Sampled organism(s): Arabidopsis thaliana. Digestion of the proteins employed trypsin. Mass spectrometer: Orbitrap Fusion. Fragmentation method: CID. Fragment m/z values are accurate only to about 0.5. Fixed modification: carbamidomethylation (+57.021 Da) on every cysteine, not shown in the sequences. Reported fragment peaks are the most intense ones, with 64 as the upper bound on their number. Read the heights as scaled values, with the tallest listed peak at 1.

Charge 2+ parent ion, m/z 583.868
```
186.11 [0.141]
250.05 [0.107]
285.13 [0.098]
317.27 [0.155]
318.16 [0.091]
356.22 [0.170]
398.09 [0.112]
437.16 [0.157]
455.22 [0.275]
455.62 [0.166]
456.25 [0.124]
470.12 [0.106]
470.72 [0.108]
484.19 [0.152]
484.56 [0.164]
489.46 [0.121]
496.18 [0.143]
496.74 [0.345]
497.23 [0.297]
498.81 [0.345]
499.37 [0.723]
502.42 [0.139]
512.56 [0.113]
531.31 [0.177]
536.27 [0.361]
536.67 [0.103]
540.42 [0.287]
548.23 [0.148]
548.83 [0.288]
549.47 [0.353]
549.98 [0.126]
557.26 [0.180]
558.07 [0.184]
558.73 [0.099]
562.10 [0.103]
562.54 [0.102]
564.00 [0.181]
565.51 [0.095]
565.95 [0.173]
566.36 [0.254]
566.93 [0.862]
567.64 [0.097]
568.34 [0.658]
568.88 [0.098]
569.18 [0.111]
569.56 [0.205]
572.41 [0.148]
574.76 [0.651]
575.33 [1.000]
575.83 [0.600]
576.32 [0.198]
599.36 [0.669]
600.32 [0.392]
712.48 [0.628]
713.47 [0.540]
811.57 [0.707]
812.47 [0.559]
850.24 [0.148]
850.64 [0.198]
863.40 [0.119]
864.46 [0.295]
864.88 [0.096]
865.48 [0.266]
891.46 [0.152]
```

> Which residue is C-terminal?
That is lysine (K).

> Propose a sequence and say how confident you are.
  AVGKVLPALNGK | 0.99

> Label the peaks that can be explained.
186.11 (y2-H2O), 356.22 (b4), 437.16 (b5-H2O), 455.22 (b5), 498.81 (y10(2+)), 502.42 (y5), 568.34 (b6), 574.76 (p-H2O(2+)), 599.36 (y6), 712.48 (y7), 811.57 (y8)